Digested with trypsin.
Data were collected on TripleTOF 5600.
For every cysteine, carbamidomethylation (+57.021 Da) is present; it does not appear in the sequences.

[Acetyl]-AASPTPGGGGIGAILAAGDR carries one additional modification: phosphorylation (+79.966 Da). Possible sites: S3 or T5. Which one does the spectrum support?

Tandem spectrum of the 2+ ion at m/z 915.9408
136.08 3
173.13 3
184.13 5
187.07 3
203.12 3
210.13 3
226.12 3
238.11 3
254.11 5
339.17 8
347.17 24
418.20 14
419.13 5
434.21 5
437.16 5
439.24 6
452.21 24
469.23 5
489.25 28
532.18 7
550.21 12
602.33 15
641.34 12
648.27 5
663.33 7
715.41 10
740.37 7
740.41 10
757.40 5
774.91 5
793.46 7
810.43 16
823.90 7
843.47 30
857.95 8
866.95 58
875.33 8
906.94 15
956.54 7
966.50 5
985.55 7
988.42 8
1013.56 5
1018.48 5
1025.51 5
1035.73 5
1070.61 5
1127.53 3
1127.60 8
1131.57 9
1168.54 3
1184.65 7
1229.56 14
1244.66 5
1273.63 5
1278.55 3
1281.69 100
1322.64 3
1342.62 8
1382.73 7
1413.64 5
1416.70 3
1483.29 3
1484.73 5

The evidence from y17++ at 740.41 and y16 at 1382.73 fits S3 and not T5. The modification is located at S3, i.e. [Acetyl]-AAS[Phospho]PTPGGGGIGAILAAGDR.

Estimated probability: 0.98
Assigned peaks:
254.11 → b3-H3PO4
347.17 → y3
418.20 → y4
452.21 → b5-H3PO4
489.25 → y5
532.18 → b5-H2O
602.33 → y6
641.34 → y15++
715.41 → y7
740.41 → y17++
774.91 → y18-H3PO4++
810.43 → y19-H3PO4++
823.90 → y18++
843.47 → y9
866.95 → precursor-H3PO4++
875.33 → b10
906.94 → precursor-H2O++
956.54 → y10
988.42 → b11
1013.56 → y11
1018.48 → b13-H3PO4
1070.61 → y12
1127.60 → y13
1131.57 → b14-H3PO4
1184.65 → y14
1229.56 → b14
1244.66 → b15-H3PO4
1281.69 → y15
1342.62 → b15
1382.73 → y16
1484.73 → b17